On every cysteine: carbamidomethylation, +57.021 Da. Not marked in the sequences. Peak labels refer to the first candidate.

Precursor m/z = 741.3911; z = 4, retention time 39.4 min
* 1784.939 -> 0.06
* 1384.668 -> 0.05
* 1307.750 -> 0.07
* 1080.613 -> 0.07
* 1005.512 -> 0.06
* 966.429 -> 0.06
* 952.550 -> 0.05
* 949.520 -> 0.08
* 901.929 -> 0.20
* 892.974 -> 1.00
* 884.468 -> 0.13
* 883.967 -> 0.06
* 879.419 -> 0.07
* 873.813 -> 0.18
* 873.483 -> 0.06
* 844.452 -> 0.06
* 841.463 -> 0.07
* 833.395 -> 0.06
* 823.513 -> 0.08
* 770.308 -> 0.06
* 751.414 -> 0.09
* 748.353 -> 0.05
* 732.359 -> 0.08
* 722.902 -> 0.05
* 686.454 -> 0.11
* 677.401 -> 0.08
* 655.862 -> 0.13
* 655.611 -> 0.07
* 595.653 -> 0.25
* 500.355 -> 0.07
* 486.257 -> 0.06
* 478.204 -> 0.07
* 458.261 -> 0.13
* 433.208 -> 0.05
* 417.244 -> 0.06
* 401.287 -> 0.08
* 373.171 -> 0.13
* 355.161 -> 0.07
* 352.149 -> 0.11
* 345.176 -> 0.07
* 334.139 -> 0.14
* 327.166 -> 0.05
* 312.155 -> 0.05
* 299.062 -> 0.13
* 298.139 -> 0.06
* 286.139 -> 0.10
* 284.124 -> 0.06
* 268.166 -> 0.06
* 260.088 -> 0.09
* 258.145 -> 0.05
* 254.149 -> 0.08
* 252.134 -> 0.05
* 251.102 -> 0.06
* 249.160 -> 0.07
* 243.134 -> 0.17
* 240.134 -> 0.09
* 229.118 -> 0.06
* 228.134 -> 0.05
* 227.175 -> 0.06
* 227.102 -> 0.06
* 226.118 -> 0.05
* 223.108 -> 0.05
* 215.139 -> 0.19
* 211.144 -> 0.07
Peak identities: internal-IP (211.14); internal-IE-CO (215.14); internal-SY-CO (223.11); internal-LI (227.18); internal-NL (228.13); internal-EV (229.12); internal-IE (243.13); internal-SY (251.10); internal-SN[+0.9840]G (260.09); internal-IPG (268.17); internal-PGE (284.12); internal-N[+0.9840]GI (286.14); b3-H2O (298.14); internal-TSY-H2O (334.14); a4 (345.18); internal-TSY (352.15); b4-H2O (355.16); b4 (373.17); y3 (401.29); a5 (458.26); internal-PGEGH (478.20); b5 (486.26); y4 (500.36); y16 3+ (595.65); y6 (686.45); y12 2+ (722.90); y13 2+ (751.41); y7 (823.51); y15 2+ (844.45); y16-H2O 2+ (883.97); y16-NH3 2+ (884.47); y16 2+ (892.97); y17 2+ (949.52); y8 (952.55); y9 (1080.61); y11 (1307.75); y16 (1784.94)
Leading candidate: LSN[+0.9840]GIEVTSYIPGEGHNLQEHSVVLIR (prob. 95%)
Molecular formula: C130H208N36O43
Backbone bonds with an ion: 14 of 26
Protein match: Small ribosomal subunit protein uS12 (rpsL, C7GG90)
Position in protein: 70-96
Taxon: Roseburia intestinalis
Residues whose order the peaks leave open: L1-G4, E6-Y10, G13-E14, N17-L18, S22-V23, L25-R27

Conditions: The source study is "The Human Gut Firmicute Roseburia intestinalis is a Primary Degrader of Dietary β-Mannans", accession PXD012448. Derived from Roseburia intestinalis L1-82. Experimental condition: strain: L1-82; genome: PRJNA30005; medium: YCFA with 0.5% glucose; time: mid-exponential phase. The proteins were cleaved with trypsin. The instrument was Q Exactive, and the fragmentation method was HCD.